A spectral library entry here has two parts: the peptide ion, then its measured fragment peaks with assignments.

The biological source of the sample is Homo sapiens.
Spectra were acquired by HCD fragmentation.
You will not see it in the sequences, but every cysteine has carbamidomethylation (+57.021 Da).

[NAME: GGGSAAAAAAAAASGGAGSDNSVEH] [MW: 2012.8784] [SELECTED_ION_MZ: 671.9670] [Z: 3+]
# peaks
m=129.103 h=0.105
m=143.083 h=0.050 AA internal
m=156.078 h=0.160 y1
m=198.088 h=0.058
m=202.083 h=0.063 NS internal
m=211.109 h=0.464 VE-H2O internal
m=214.120 h=0.146 AAA internal
m=229.120 h=0.298 VE internal
m=241.095 h=0.055 b4-H2O
m=259.106 h=0.062 b4
m=267.111 h=0.141 y2-H2O
m=273.120 h=0.062 GGSA internal
m=285.122 h=0.186 y2
m=285.157 h=0.211 AAAA internal
m=300.156 h=0.236
m=311.174 h=0.049
m=312.131 h=0.148 b5-H2O
m=329.195 h=0.220
m=330.143 h=0.153 b5
m=338.148 h=0.054
m=356.196 h=0.167
m=378.688 h=0.052
m=383.170 h=0.127 b6-H2O
m=384.189 h=0.120 y3
m=400.232 h=0.243
m=414.206 h=0.195
m=427.234 h=0.141
m=449.724 h=0.121
m=454.206 h=0.192 b7-H2O
m=471.270 h=0.172
m=472.218 h=0.139 b7
m=498.268 h=0.138
m=512.747 h=0.133
m=525.245 h=0.067 b8-H2O
m=536.286 h=0.166
m=543.254 h=0.202 b8
m=572.319 h=0.189
m=585.269 h=0.218 y5
m=596.280 h=0.060 b9-H2O
m=614.294 h=0.125 b9
m=667.323 h=0.138 b10-H2O
m=685.331 h=0.191 b10
m=687.345 h=0.162
m=700.298 h=0.179 y6
m=736.864 h=0.185
m=756.372 h=0.292 b11
m=787.325 h=0.292 y7
m=816.393 h=0.069
m=827.403 h=0.177 b12
m=829.896 h=0.255
m=844.349 h=0.961 y8
m=849.407 h=0.178
m=858.406 h=1.000
m=884.921 h=0.050
m=893.929 h=0.537
m=915.394 h=0.140 y9
m=972.411 h=0.267 y10
m=1011.441 h=0.062
m=1029.430 h=0.423 y11
m=1116.459 h=0.264 y12
m=1169.473 h=0.058
m=1187.504 h=0.069 y13
m=1258.536 h=0.055 y14
m=1259.551 h=0.056
Reliability: 99%